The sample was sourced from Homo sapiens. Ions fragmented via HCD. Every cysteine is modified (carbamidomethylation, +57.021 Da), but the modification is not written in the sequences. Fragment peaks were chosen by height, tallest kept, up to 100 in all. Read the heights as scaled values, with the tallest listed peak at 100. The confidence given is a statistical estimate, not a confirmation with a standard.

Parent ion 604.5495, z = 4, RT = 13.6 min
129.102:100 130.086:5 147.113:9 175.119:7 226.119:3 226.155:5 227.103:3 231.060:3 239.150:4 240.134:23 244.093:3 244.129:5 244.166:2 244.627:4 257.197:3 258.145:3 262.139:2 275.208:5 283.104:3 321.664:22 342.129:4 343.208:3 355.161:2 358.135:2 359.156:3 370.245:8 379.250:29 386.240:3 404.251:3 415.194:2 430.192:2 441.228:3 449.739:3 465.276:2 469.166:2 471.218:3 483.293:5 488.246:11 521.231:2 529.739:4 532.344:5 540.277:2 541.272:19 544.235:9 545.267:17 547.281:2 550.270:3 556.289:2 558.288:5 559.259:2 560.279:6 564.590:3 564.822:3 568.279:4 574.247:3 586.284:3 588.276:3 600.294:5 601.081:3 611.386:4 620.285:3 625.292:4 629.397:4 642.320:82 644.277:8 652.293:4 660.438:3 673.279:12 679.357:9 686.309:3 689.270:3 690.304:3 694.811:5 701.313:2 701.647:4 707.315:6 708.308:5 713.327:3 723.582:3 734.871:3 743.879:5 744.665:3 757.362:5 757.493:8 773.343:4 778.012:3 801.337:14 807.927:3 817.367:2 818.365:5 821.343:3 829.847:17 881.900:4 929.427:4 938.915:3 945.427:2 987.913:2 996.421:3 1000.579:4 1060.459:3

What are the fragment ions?
129.102  y1-H2O
379.250  y6 2+
829.847  b16 2+
801.337  b6
673.279  b5
147.113  y1
679.357  y14 2+
544.235  b4
370.245  y6-H2O 2+
757.493  y6
644.277  b11 2+
600.294  parent-NH3 4+
532.344  y4
708.308  b13 2+
483.293  int(PKKE)
130.086  y1-NH3
743.879  y15 2+
275.208  y2
611.386  int(PKKEK)
773.343  a6
929.427  b7
529.739  b8 2+
1000.579  y9
807.927  y16 2+
564.822  y11 2+
386.240  y3-H2O
244.093  int(EGG)
734.871  y15-H2O 2+
660.438  y5
257.197  y2-H2O
821.343  b16-NH3 2+
404.251  y3
521.231  b8-NH3 2+
465.276  y8 2+
415.194  b3

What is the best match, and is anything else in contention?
{"REEEEQKEGGDGAAGDPKKEKK": 0.99}

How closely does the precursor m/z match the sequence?
The theoretical m/z is 604.5491, which gives an error of +0.6 ppm.

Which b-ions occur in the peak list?
b3, b4, b5, b6, b7, b8, b11, b13 and b16.